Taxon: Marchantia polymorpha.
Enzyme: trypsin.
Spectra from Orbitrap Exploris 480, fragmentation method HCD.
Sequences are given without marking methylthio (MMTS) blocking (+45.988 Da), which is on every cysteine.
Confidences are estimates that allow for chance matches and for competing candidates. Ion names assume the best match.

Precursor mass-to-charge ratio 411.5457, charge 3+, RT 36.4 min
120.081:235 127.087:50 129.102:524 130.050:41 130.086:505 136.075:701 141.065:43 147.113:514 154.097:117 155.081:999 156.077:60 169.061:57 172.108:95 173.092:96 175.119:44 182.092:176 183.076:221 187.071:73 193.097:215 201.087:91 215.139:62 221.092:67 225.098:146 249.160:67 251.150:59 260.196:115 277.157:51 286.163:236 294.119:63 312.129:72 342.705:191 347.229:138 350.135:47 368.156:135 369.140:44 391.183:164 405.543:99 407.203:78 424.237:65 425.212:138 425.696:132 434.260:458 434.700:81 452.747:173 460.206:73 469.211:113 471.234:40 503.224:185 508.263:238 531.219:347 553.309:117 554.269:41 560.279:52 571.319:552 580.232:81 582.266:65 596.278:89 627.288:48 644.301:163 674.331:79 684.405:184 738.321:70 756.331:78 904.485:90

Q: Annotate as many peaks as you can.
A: 147.11: y1+; 260.20: y2+; 347.23: y3+; 434.26: y4+; 571.32: y5+; 286.16: y5++; 684.41: y6+; 342.71: y6++; 424.24: y7++; 904.49: y8+; 452.75: y8++; 129.10: y1-H2O+; 130.09: y1-NH3+; 553.31: y5-H2O+; 277.16: y5-H2O++; 508.26: y9-H2O++; 182.09: b2-H2O+; 183.08: b2-NH3+; 368.16: b4-H2O+; 369.14: b4-NH3+; 531.22: b5-H2O+; 644.30: b6-H2O+; 391.18: b7-H2O++; 434.70: b8-H2O++; 172.11: a2+; 405.54: parent-H2O+++; 169.06: int(EG-H2O); 173.09: int(AE-CO); 187.07: int(EG); 193.10: int(GY-CO); 201.09: int(AE); 221.09: int(GY); 225.10: int(HS); 251.15: int(IH); 294.12: int(HSS-H2O); 312.13: int(HSS); 350.14: int(EGY); 425.21: int(IHSS); 471.23: int(GYIH); 136.08: immonium Y

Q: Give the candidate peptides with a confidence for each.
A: QAEGYIHSSLK - 99%

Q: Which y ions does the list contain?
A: y1, y2, y3, y4, y5, y6, y7 and y8.